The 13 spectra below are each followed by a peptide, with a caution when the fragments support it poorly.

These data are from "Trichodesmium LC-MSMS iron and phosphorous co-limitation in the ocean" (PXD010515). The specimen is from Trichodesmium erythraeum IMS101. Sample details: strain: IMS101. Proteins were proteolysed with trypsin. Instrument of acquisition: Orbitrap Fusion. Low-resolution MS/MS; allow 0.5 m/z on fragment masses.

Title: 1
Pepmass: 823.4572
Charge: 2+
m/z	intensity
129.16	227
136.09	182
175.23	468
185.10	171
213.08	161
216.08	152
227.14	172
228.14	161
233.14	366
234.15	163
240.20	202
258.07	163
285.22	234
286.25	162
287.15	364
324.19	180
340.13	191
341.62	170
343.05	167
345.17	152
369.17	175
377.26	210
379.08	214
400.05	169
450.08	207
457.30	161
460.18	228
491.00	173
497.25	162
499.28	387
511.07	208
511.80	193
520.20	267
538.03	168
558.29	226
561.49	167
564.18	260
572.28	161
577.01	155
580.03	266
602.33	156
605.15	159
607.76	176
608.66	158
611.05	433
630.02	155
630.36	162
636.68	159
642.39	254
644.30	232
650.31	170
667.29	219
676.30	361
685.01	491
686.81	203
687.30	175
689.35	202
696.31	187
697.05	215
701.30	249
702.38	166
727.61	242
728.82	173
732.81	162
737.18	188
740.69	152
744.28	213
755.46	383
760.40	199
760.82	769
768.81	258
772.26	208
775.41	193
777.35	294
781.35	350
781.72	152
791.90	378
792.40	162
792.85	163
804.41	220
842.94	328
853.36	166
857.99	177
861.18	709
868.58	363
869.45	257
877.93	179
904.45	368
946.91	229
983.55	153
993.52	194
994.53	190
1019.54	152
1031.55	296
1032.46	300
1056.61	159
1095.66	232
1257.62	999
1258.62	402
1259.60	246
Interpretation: FLQPEYLQQPVKR [0.90]
Chemical formula: C77H120N20O20
Mass error: +0.7 ppm
Stretches of unproven order: F1-Q3, P4-E5, P10-K12
Marked peaks: 175.23: y1; 499.28: y4; 755.46: y6; 868.58: y7; 1031.55: y8; 1257.62: y10; 1019.54: b8; 285.22: y2-H2O; 760.40: b6-H2O; 233.14: a2; 136.09: Imm-Y; 869.45: y7 M+1; 1258.62: y10 M+1

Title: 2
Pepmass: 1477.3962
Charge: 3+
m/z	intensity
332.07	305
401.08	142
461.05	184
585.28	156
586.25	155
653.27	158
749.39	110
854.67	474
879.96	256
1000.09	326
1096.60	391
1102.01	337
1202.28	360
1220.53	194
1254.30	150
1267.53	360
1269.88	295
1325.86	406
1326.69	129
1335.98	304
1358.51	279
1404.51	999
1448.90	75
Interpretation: unidentified

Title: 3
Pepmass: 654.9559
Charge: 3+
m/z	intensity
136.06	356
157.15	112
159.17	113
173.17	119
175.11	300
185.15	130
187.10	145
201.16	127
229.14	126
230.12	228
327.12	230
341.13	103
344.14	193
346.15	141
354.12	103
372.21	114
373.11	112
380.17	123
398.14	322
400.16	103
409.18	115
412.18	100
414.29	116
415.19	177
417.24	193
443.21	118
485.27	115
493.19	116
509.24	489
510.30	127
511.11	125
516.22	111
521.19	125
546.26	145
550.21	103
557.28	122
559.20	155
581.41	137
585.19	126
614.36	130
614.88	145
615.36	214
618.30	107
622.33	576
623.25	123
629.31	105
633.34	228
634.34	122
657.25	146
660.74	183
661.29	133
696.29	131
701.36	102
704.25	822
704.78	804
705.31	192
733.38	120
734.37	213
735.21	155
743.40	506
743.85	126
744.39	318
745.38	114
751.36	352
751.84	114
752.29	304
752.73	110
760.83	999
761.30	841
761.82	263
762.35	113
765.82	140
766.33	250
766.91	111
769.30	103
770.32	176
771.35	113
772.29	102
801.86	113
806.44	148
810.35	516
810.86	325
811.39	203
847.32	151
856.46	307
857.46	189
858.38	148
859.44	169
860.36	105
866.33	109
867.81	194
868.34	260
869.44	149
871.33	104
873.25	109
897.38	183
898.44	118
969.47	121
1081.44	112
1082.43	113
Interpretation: not identified

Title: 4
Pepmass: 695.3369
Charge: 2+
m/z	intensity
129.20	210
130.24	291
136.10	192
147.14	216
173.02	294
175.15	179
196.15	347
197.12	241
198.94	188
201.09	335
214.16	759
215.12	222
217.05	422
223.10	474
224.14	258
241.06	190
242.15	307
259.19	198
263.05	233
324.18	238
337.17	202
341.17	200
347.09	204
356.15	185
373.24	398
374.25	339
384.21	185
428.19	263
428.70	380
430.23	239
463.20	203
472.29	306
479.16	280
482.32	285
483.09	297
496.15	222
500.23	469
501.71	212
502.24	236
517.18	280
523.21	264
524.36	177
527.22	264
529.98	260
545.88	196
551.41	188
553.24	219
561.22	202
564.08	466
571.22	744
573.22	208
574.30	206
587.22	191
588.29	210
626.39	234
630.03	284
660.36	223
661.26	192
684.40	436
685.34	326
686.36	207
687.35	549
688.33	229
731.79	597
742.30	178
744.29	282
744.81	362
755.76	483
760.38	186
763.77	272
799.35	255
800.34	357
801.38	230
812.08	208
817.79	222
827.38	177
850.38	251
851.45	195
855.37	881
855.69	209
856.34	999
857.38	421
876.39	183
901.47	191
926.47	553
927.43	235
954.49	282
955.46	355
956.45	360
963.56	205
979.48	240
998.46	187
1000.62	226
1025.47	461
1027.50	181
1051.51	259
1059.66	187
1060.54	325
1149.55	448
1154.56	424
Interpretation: unassigned

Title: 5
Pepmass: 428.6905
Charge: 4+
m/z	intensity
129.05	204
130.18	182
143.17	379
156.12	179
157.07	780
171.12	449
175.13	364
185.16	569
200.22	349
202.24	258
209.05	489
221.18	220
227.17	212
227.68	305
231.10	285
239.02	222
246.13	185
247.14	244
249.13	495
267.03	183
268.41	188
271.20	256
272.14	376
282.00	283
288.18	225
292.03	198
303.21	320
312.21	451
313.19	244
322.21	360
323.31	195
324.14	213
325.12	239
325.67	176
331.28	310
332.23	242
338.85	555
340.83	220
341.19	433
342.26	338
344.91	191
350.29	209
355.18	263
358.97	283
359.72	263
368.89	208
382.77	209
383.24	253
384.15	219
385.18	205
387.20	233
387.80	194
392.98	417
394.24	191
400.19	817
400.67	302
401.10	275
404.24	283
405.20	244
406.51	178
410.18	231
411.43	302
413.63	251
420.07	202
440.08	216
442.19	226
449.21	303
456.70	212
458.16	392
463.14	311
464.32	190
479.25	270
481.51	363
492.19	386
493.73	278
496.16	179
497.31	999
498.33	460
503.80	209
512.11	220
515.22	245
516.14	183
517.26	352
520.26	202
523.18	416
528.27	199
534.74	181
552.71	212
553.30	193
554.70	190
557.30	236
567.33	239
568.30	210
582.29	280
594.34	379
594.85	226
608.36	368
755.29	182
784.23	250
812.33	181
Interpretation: no peptide assigned

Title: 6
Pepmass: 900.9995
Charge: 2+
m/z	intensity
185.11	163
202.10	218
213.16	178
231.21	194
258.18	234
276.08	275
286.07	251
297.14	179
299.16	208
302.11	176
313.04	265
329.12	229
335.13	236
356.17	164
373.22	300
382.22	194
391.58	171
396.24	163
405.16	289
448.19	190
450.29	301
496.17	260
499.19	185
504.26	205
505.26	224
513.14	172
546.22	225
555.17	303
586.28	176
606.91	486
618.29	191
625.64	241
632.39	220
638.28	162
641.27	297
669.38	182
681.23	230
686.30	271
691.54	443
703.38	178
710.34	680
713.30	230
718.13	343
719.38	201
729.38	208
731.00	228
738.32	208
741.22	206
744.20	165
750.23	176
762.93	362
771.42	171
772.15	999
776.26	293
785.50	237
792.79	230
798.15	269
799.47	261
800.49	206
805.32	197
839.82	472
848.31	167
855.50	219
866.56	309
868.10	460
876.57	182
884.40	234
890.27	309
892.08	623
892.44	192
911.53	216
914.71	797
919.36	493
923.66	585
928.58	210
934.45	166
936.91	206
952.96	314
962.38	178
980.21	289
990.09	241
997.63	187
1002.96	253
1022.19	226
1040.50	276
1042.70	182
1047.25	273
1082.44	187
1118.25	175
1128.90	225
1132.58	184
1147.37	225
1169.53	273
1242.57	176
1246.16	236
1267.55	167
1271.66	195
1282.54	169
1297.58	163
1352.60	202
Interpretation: not identified

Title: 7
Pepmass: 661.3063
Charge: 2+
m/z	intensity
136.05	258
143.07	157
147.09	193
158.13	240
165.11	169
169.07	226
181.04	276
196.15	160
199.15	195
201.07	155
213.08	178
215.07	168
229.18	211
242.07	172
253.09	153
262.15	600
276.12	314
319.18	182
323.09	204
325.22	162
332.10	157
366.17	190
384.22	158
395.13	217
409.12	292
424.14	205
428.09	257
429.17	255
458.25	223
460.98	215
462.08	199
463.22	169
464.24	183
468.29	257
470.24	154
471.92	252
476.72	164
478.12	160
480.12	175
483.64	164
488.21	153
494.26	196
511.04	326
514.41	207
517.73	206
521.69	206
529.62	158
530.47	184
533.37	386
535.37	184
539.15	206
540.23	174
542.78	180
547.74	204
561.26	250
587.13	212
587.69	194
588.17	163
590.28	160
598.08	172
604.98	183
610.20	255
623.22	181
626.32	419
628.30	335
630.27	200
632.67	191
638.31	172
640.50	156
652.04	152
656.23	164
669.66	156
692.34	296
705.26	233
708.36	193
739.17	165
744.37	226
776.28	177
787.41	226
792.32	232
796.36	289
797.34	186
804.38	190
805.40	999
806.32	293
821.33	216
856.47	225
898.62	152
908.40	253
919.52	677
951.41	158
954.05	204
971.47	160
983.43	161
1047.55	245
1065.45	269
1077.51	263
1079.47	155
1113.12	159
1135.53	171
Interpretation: unidentified

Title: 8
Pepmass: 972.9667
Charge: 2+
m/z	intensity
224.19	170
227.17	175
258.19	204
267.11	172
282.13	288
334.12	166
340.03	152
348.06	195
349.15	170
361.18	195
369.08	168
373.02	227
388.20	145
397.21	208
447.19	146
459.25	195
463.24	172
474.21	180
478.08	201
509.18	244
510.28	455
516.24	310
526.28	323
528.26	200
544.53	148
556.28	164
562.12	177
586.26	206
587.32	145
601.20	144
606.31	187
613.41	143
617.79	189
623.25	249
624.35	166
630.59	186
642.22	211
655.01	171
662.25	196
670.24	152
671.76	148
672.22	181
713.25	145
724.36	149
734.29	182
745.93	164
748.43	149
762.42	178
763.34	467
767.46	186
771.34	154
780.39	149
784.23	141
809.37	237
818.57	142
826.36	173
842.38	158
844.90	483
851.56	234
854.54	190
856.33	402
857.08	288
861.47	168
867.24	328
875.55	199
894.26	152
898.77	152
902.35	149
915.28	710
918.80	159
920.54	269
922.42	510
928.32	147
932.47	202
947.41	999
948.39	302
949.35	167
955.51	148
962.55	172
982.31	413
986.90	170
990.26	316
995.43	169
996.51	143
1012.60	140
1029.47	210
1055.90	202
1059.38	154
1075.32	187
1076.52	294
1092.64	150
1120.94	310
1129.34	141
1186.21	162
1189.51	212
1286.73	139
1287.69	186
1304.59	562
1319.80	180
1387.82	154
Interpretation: IDPTTIDLEPSTEEQEK [0.85] or something else [0.15]
Chemical formula: C82H133N19O35
Mass error: -1.2 ppm
Stretches of unproven order: I1-T5, P10-S11, E13-K17
Marked peaks: 662.25: y5; 763.34: y6; 947.41: y8; 474.21: y8++; 1076.52: y9; 1189.51: y10; 1304.59: y11; 528.26: b5; 516.24: y4-NH3; 510.28: b5-H2O; 623.25: b6-H2O; 613.41: a6; 948.39: y8 M+1

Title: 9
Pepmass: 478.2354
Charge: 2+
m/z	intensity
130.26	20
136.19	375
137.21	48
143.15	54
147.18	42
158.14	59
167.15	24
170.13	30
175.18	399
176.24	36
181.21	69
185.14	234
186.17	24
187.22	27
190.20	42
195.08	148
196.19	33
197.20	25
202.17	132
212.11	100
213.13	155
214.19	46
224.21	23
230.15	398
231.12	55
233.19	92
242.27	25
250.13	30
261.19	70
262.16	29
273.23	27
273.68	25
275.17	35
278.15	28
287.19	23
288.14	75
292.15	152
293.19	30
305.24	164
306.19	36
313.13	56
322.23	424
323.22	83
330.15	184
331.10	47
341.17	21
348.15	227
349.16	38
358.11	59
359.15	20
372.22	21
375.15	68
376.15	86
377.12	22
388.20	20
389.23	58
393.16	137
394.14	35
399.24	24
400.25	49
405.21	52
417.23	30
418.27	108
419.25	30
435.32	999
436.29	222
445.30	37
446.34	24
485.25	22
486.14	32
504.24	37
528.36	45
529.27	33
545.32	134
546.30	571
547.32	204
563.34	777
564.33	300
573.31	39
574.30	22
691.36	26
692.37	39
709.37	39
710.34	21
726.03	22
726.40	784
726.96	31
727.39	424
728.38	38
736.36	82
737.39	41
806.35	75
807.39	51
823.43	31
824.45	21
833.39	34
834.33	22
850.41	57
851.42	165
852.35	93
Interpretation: no peptide assigned

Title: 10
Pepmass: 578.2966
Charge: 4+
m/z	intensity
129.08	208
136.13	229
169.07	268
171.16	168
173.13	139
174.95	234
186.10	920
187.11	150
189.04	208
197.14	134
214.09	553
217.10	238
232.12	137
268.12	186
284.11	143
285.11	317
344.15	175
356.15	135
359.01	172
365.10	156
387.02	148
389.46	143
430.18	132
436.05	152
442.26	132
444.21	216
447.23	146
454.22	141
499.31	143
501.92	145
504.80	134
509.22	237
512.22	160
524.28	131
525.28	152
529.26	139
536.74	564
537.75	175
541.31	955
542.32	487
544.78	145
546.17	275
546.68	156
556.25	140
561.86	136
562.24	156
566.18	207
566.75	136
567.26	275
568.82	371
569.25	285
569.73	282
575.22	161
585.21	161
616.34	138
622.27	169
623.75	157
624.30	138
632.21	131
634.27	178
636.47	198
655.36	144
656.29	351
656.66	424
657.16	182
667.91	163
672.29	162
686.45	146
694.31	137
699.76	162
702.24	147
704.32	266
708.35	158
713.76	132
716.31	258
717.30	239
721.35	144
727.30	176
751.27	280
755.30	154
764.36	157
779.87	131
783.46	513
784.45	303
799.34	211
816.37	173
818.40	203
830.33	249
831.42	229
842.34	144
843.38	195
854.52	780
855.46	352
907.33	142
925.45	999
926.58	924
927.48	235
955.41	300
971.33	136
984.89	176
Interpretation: FPVPADKDHQDKNNYPGLVR [0.80] or something else [0.20]
Marked peaks: 174.95: y1; 444.21: y4; 541.31: y5; 704.32: y6; 818.40: y7; 656.66: y17+++; 344.15: b3; 512.22: b5; 755.30: b7; 217.10: a2; 136.13: Imm-Y

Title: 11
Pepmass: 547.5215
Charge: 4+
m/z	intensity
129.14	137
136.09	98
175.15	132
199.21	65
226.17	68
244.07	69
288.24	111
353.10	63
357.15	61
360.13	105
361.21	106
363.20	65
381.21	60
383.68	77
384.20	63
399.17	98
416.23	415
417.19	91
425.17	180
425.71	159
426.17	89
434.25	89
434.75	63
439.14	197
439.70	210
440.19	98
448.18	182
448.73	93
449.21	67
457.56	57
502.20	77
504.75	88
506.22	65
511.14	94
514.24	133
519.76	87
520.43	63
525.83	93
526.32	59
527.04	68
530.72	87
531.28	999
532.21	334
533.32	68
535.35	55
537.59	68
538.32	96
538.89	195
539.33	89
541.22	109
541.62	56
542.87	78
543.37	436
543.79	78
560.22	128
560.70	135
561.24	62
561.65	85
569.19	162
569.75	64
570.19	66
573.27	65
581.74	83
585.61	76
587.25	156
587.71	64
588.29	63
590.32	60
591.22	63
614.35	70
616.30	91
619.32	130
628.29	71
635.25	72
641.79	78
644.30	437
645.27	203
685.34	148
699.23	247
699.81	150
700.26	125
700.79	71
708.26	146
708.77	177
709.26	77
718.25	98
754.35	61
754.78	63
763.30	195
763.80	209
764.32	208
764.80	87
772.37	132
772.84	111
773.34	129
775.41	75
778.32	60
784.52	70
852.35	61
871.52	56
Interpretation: not identified

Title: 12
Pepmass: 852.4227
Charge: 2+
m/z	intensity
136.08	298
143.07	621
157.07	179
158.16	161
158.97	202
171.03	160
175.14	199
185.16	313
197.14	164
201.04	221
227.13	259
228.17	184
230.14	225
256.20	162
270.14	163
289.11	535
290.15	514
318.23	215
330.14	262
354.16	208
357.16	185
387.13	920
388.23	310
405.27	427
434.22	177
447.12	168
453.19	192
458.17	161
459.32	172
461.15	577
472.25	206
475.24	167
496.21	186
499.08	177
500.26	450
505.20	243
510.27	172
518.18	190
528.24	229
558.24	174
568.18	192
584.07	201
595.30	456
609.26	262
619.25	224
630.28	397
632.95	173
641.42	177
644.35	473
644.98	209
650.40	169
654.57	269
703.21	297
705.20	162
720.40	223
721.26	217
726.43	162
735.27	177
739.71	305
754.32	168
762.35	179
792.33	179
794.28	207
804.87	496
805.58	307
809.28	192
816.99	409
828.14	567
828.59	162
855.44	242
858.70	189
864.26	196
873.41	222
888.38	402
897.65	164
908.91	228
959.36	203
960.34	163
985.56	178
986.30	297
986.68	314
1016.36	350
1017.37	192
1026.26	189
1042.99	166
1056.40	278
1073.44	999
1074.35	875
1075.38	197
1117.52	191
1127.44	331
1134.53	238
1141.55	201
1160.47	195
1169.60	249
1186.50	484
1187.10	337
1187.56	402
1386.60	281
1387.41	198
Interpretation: unassigned

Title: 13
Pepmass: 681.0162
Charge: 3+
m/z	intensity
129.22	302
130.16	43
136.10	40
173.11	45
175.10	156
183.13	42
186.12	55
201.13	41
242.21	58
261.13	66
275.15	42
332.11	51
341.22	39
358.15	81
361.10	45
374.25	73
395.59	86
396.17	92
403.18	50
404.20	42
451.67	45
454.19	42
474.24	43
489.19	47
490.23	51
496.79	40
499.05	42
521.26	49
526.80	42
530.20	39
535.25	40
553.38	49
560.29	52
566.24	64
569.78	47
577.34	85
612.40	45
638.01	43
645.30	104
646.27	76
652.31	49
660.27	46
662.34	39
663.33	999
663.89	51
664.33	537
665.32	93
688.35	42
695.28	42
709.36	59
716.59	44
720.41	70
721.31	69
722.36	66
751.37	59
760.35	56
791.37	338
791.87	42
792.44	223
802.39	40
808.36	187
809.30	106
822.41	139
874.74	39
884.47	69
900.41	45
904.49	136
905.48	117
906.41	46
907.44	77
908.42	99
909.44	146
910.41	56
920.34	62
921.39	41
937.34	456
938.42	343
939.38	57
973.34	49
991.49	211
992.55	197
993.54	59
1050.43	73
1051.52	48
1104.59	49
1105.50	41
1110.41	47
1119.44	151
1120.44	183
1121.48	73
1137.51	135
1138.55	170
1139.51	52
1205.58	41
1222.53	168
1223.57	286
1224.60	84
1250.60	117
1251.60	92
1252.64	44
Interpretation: not identified